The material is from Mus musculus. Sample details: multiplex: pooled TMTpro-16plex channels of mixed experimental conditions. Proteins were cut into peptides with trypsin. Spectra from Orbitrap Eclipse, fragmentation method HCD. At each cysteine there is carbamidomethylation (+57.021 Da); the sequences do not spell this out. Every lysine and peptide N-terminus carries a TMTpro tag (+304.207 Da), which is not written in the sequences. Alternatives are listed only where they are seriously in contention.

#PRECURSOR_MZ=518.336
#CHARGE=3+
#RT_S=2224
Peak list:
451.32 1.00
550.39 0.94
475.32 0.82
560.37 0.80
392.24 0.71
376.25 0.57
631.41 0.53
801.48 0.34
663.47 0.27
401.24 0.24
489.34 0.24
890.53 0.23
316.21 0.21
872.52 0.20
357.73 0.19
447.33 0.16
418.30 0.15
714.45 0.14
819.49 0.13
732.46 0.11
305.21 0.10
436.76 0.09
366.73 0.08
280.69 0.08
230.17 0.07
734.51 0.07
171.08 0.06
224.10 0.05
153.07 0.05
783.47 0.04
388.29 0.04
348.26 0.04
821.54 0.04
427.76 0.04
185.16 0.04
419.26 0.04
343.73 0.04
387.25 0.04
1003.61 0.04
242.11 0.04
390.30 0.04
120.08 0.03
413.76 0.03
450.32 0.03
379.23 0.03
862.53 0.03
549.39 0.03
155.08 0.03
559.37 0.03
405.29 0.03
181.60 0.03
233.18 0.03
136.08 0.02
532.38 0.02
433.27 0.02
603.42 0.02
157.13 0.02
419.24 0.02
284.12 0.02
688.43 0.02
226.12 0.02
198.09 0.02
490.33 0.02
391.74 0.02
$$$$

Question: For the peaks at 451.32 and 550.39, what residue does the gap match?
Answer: Gap: 99.07 | Match: valine (V) | Residue mass: 99.07

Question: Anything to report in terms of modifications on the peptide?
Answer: None.

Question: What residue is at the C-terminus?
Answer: K, lysine.

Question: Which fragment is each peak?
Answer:
mz,ion
451.32,y1 +K
550.39,y2 +V
663.47,y3 +L
734.51,y4 +A
821.54,y5 +S
418.30,b1 +I
489.34,b2 +A
560.37,b3 +A
631.41,b4 +A
732.46,b5 +T
819.49,b6 +S
890.53,b7 +A
1003.61,b8 +L
714.45,b5-H2O
801.48,b6-H2O
872.52,b7-H2O
390.30,a1
532.38,a3
603.42,a4
862.53,a7
305.21,tag ion

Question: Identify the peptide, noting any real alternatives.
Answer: IAAATSALVK
Confidence in the match: 0.99
Could also be: nothing close

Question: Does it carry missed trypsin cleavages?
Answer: Zero.

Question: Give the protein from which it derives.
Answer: Talin-1 (Tln1, P26039), residues 2352 to 2361 (shared; other genes: 1).